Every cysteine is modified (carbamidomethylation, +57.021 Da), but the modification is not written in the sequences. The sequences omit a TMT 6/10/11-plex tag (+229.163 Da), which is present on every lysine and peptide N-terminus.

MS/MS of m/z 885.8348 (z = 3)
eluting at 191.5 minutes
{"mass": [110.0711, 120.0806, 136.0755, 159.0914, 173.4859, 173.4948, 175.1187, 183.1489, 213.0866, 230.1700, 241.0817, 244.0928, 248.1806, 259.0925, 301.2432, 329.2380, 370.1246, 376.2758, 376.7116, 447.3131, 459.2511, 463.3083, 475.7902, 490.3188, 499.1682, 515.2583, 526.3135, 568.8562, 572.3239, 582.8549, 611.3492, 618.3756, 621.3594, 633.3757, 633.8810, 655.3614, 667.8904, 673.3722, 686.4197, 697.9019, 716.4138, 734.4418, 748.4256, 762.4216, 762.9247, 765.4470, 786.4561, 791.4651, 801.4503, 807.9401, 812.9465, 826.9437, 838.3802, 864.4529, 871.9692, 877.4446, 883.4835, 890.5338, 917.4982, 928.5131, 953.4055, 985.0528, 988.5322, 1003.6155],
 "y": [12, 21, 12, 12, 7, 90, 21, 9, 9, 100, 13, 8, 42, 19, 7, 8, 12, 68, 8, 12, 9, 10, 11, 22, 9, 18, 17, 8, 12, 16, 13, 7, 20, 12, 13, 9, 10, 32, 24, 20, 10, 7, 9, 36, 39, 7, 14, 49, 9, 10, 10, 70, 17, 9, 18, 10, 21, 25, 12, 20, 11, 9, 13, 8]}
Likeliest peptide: FKSETITEEELVGLMNK
ID confidence: confident, 99%
Molecular formula: C110[13C]12H202N23[15N]3O36S | Theoretical neutral mass: 2654.4809 Da | Matched intensity: 47% | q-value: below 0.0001
Matched peaks:
  230.1700 whole tag
  826.9437 b10^2+
  376.2758 y1
  791.4651 y5
  762.9247 b9^2+ M+1
  762.4216 b9^2+
  890.5338 y6
  490.3188 y2
  883.4835 b11^2+
  120.0806 imm F
  621.3594 y3
  697.9019 b8^2+
  526.3135 b5^2+
  582.8549 b6^2+
  633.8810 b7^2+ M+1
  633.3757 b7^2+
  475.7902 b4^2+
  1003.6155 y7
  734.4418 y4
Probably co-isolated: DVQTPFAVELEVFDGHEPEGGR, charge 3, m/z 886.44; its peaks: y1 175.1187, y5 515.2583, b3 572.3239, b4 673.3722, y8 838.3802, b6 917.4982, y9 953.4055, b7 988.5322

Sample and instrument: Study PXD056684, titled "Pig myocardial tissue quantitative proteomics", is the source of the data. The sample was obtained from Sus scrofa domesticus. The sample: strain: Large White; material: myocardial tissue. The proteins underwent trypsin digestion. Acquired on Orbitrap Fusion with HCD.